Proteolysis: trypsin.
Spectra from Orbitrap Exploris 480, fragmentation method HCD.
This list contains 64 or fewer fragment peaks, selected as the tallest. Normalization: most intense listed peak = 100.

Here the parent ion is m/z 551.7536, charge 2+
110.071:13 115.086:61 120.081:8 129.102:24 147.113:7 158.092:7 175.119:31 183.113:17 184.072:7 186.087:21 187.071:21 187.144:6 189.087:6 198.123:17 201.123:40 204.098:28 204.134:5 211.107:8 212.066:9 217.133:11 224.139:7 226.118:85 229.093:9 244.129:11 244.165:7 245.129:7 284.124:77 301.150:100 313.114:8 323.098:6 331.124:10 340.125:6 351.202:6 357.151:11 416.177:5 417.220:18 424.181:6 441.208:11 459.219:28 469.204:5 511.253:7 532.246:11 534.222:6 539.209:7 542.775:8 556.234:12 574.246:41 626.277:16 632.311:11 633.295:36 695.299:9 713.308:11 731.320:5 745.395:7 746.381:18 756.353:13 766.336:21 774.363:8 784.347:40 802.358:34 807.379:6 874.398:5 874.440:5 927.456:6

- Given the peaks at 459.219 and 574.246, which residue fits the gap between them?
  For a gap of 115.027, the match is asparagine (N) with deamidation, with residue mass 115.027.

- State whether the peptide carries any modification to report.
  Yes: deamidation on N6.

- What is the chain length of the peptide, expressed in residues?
  Its length is 11 residues.

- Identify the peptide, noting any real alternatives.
  EVDKGN(deam)SAPQG - very high, 98%

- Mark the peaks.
  204.098 [y2]; 301.150 [y3]; 459.219 [y5]; 574.246 [y6]; 874.398 [y9]; 731.320 [b7]; 802.358 [b8]; 186.087 [y2-H2O]; 187.071 [y2-NH3]; 284.124 [y3-NH3]; 441.208 [y5-H2O]; 556.234 [y6-H2O]; 211.107 [b2-H2O]; 511.253 [b5-H2O]; 626.277 [b6-H2O]; 713.308 [b7-H2O]; 784.347 [b8-H2O]; 201.123 [a2]; 774.363 [a8]; 198.123 [internal-PQ-CO]; 226.118 [internal-PQ]; 244.129 [internal-DK]; 331.124 [internal-GN(deam)SA]; 416.177 [internal-DKGN(deam)]

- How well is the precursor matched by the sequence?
  The expected m/z is 551.7542, making the error -1.1 ppm.